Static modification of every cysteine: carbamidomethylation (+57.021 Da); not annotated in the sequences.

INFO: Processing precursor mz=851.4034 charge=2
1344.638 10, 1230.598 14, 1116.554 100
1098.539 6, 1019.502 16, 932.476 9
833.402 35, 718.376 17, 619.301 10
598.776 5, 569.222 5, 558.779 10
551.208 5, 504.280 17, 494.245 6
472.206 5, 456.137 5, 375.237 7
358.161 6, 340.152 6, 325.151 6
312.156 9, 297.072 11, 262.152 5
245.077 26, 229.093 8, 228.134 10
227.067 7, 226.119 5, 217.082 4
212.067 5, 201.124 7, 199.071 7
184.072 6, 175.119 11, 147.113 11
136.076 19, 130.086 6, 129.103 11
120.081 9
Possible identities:
- EDINNPSVDVDELSR (99%)
Mods: none; Formula: C69H112N20O30; Calculated mass: 1700.7853 Da; Mass error: +4.1 ppm; Cleavages seen: 13 of 14; From protein: Nuclear anchorage protein 1 (anc-1, Q9N4M4); Residues: 8325-8339; Measured neutral mass: 1700.792 Da
Marked peaks: y1 (175.12), internal LS (201.12), a2 (217.08), b2-H2O (227.07), internal IN (228.13), internal NN (229.09), b2 (245.08), y2 (262.15), b3-H2O (340.15), b3 (358.16), y3 (375.24), b4 (472.21), y4 (504.28), y10^2 (558.78), b5-NH3 (569.22), y5 (619.30), y6 (718.38), y7 (833.40), y8 (932.48), y9 (1019.50), y10-H2O (1098.54), y10 (1116.55), y11 (1230.60), y12 (1344.64)

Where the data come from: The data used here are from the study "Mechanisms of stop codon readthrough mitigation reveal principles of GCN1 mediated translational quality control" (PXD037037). Organisms in this study: Caenorhabditis elegans and Homo sapiens. Proteolysis: trypsin. MS/MS on Q Exactive HF, fragmentation by HCD.